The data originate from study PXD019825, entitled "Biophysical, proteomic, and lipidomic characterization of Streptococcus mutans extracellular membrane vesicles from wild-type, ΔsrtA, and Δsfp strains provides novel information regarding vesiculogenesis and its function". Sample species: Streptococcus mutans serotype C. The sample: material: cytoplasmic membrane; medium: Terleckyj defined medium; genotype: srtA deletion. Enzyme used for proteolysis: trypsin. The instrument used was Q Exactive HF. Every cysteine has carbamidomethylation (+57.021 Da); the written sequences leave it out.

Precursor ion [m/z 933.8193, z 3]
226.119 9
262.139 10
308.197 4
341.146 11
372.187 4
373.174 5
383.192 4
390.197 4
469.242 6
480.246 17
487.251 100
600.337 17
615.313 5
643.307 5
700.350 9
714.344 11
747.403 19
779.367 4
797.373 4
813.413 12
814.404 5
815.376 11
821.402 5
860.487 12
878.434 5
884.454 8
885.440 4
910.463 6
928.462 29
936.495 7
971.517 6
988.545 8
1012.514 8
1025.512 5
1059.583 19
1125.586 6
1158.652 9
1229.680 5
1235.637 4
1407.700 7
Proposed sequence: AKEEEIDLPPLGDYAVAQLFLPQDK
Confidence: 0.99
Mods: none
Elemental formula: C128H199N29O41
Calculated mass: 2798.4378 Da
Share of listed intensity explained: 82%
Bonds covered: 15 of 24
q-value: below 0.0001
Assignments: 262.139 [y2], 390.197 [y3], 487.251 [y4], 600.337 [y5], 747.403 [y6], 860.487 [y7], 988.545 [y8], 1059.583 [y9], 1158.652 [y10], 1229.680 [y11], 936.495 [y17++], 700.350 [b6], 815.376 [b7], 928.462 [b8], 1025.512 [b9], 1407.700 [b13], 821.402 [b15++], 372.187 [y3-H2O], 373.174 [y3-NH3], 469.242 [y4-H2O], 971.517 [y8-NH3], 797.373 [b7-H2O], 226.119 [internal PQ], 308.197 [internal LPP], 341.146 [internal PQD], 383.192 [internal PLGD], 480.246 [internal PPLGD], 643.307 [internal PPLGDY]